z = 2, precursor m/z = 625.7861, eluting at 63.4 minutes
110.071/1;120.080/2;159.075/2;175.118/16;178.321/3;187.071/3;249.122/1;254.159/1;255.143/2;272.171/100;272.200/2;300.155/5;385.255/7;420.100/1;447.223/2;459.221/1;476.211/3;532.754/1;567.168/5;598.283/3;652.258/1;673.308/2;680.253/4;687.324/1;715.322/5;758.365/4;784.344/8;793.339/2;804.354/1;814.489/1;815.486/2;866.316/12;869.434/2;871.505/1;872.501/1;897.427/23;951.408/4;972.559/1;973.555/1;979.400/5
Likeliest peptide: DAIFMHC(triox)LPR (90%)
Modifications: trioxidation on C7; Molecular formula: C53H83N15O16S2; Calculated mass: 1249.5584 Da; Explained intensity: 74%; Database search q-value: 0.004; Neutral mass: 1249.558 Da; Order taken from the database: D1-A2
Assigned peaks: 272.171 -> y2; 175.118 -> y1; 866.316 -> b7; 385.255 -> y3; 715.322 -> b6; 979.400 -> b8; 300.155 -> b3; 567.168 -> int FMHC(triox); 951.408 -> y7; 476.211 -> y7^2; 187.071 -> b2; 447.223 -> b4; 159.075 -> a2; 673.308 -> y5; 255.143 -> y2-17; 120.080 -> imm(F); 532.754 -> y8^2; 254.159 -> y2-18; 687.324 -> a6; 804.354 -> y6; 420.100 -> int MHC(triox); 110.071 -> imm(H)

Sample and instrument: Species in the dataset: Yarrowia lipolytica and Rhodotorula toruloides. Sample conditions: strain: IFO0880; material: cells; method: label-free data-dependent acquisition, Orbitrap Fusion Lumos. Digest: trypsin. Tandem mass spectra were obtained by HCD.